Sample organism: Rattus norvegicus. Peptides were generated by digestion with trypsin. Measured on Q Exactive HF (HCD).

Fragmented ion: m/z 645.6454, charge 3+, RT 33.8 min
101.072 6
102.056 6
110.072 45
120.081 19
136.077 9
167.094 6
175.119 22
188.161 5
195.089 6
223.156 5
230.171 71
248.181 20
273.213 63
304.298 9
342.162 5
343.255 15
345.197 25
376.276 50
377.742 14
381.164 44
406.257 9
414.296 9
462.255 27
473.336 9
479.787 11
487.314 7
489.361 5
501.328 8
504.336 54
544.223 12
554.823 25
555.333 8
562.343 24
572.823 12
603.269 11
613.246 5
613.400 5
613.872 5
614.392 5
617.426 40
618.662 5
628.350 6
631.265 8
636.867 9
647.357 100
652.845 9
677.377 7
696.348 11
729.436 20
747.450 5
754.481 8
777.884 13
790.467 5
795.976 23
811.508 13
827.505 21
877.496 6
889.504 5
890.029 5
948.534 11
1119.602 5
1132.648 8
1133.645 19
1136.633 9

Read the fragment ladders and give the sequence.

The 3+ precursor ion, m/z 645.6454, has neutral mass 1933.914 Da.

The y series is read from the C-terminus and starts from water plus a proton (19.018):
y1 376.276: +357.258 = K(+229.16)
y2 504.336: +128.060 = Q
y3 617.426: +113.090 = L/I
y4 754.481: +137.055 = H
y5 811.508: +57.027 = G
Subtract the last y ion from the whole peptide (MH+): 1123.41 = an open gap

b ions read from the N-terminal end; the starting point is a proton (1.007):
b1 381.164: +380.157 = C(+47.98) with the terminal +229.16
b2 544.223: +163.059 = Y
b3 631.265: +87.042 = S

Joining the ladders at b 631.265 and y 811.508: 493.16 = an open gap

Result: [TMT6plex]-C[Trioxidation]YS[493.16 Da]GHLQK[TMT6plex], incomplete where a mass is shown. L = Leu or Ile.

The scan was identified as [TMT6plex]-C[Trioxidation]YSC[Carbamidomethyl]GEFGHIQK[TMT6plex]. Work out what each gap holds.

C[Carbamidomethyl]GEF weighs 493.163, for the gap of 493.16.
Its calculated mass is 1933.907 Da, and the precursor gives 1933.914.

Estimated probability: 90%
Explained peaks: intact tag (230.171) | y2 (504.336) | y1 (376.276) | Imm-H (110.072) | b1 (381.164) | y3 (617.426) | Imm-F (120.081) | y4^2 (377.742) | y11^2 (777.884) | y5 (811.508) | b2 (544.223) | y8^2 (572.823) | y6^2 (479.787) | y10^2 (696.348) | a3 (603.269) | y5^2 (406.257) | y9^2 (652.845) | Imm-Y (136.077) | b3 (631.265) | y4 (754.481) | y2-17 (487.314) | Imm-E (102.056) | Imm-Q (101.072) | b3-18 (613.246)